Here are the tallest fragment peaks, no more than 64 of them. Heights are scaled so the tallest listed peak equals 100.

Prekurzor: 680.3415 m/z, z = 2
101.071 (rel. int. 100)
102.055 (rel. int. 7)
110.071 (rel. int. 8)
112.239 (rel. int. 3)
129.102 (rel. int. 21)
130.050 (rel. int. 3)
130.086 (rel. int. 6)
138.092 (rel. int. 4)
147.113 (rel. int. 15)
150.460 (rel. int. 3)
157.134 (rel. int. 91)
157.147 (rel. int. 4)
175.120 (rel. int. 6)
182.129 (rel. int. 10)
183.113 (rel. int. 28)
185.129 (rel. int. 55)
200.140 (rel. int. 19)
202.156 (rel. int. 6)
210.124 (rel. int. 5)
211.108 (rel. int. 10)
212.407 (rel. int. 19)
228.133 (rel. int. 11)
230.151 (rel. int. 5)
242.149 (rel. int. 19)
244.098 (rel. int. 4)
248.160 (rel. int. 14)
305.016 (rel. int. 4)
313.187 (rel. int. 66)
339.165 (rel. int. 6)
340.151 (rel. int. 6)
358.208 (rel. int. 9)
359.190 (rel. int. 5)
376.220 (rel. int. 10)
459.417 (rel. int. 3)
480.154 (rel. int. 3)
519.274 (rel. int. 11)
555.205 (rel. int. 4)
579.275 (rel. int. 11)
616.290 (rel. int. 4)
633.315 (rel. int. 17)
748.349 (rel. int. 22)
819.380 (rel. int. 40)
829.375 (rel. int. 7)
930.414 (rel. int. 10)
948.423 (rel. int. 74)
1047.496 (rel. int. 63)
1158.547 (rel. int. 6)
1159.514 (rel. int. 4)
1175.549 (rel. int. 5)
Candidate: ALQVEADNE[Methyl]QTK
Reliability: probable, 90%
Not ruled out: none close
Modifications: methylation on E9
Formula: C56H94N16O23
Error: +0.5 ppm
Share of listed intensity explained: 82%
Bonds covered: 10 of 11
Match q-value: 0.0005
Protein: Protein GrpE (grpE, P15874)
Residues: 99-110
Protein's organism: Bacillus subtilis
Measured neutral mass: 1358.668 Da
Order not fixed by the main ion series: A1-L2
Fragment annotation:
101.071 (rel. int. 100) = imm. Q
102.055 (rel. int. 7) = imm. E
110.071 (rel. int. 8) = n/a
112.239 (rel. int. 3) = n/a
129.102 (rel. int. 21) = y1-H2O
130.050 (rel. int. 3) = n/a
130.086 (rel. int. 6) = y1-NH3
138.092 (rel. int. 4) = n/a
147.113 (rel. int. 15) = y1
150.460 (rel. int. 3) = n/a
157.134 (rel. int. 91) = a2
157.147 (rel. int. 4) = n/a
175.120 (rel. int. 6) = n/a
182.129 (rel. int. 10) = n/a
183.113 (rel. int. 28) = n/a
185.129 (rel. int. 55) = b2
200.140 (rel. int. 19) = int QV-CO
202.156 (rel. int. 6) = n/a
210.124 (rel. int. 5) = n/a
211.108 (rel. int. 10) = n/a
212.407 (rel. int. 19) = n/a
228.133 (rel. int. 11) = int QV
230.151 (rel. int. 5) = y2-H2O
242.149 (rel. int. 19) = int LQ
244.098 (rel. int. 4) = n/a
248.160 (rel. int. 14) = y2
305.016 (rel. int. 4) = n/a
313.187 (rel. int. 66) = b3
339.165 (rel. int. 6) = n/a
340.151 (rel. int. 6) = n/a
358.208 (rel. int. 9) = y3-H2O
359.190 (rel. int. 5) = y3-NH3
376.220 (rel. int. 10) = y3
459.417 (rel. int. 3) = n/a
480.154 (rel. int. 3) = n/a
519.274 (rel. int. 11) = y4
555.205 (rel. int. 4) = n/a
579.275 (rel. int. 11) = y10-H2O^2
616.290 (rel. int. 4) = y5-NH3
633.315 (rel. int. 17) = y5
748.349 (rel. int. 22) = y6
819.380 (rel. int. 40) = y7
829.375 (rel. int. 7) = n/a
930.414 (rel. int. 10) = y8-H2O
948.423 (rel. int. 74) = y8
1047.496 (rel. int. 63) = y9
1158.547 (rel. int. 6) = n/a
1159.514 (rel. int. 4) = n/a
1175.549 (rel. int. 5) = y10

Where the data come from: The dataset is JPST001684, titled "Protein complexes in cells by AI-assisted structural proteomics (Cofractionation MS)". Organism of origin: Bacillus subtilis subsp. subtilis str. 168. The sample: strain: 168. Digestion was done with trypsin. Instrument used: Q Exactive.